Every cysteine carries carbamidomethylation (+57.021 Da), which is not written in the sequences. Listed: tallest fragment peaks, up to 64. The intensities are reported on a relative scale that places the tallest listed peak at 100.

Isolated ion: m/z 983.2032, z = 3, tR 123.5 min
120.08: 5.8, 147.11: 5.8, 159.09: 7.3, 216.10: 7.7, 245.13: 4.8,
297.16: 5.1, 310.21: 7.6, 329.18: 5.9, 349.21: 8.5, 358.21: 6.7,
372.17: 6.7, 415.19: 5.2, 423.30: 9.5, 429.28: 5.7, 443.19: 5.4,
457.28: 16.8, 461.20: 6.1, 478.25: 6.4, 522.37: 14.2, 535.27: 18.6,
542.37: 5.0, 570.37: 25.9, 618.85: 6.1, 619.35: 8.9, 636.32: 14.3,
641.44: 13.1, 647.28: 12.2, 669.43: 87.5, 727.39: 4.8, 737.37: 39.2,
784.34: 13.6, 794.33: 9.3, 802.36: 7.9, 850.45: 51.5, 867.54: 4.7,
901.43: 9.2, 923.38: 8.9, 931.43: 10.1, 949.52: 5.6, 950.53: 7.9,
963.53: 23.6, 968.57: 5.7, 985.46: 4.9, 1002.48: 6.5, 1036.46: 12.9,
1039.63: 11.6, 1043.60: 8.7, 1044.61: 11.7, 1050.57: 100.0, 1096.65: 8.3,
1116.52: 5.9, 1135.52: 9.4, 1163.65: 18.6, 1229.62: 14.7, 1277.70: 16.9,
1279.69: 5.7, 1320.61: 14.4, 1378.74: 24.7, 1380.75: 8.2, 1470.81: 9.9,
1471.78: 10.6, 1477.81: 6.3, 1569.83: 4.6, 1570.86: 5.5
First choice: FPLVLVPTTAGTGSEVTNISIITTGETTK
Est. probability: 0.99
Mods: none
Monoisotopic mass: 2946.5801 Da
Precursor error: +2.6 ppm
Matched intensity: 68%
Backbone bonds with an ion: 22 of 28
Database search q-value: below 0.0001
Neutral mass: 2946.588 Da
Residues the ladder does not order: F1-P2, P7-T8, T12-E15
Peak labels:
* 147.11 = y1
* 349.21 = y3
* 478.25 = y4
* 535.27 = y5
* 636.32 = y6
* 737.37 = y7
* 850.45 = y8
* 963.53 = y9
* 1050.57 = y10
* 1163.65 = y11
* 1277.70 = y12
* 1378.74 = y13
* 1477.81 = y14
* 245.13 = b2
* 358.21 = b3
* 457.28 = b4
* 570.37 = b5
* 669.43 = b6
* 867.54 = b8
* 968.57 = b9
* 1039.63 = b10
* 1096.65 = b11
* 429.28 = a4
* 542.37 = a5
* 641.44 = a6
* 216.10 = int TN
* 310.21 = int PLV
* 329.18 = int TNI
* 423.30 = int PLVL
* 522.37 = int PLVLV
* 120.08 = imm(F)

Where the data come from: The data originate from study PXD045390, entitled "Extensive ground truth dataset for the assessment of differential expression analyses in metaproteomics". Protease for the digest: trypsin. The instrument was Orbitrap Exploris 480, and the fragmentation method was HCD.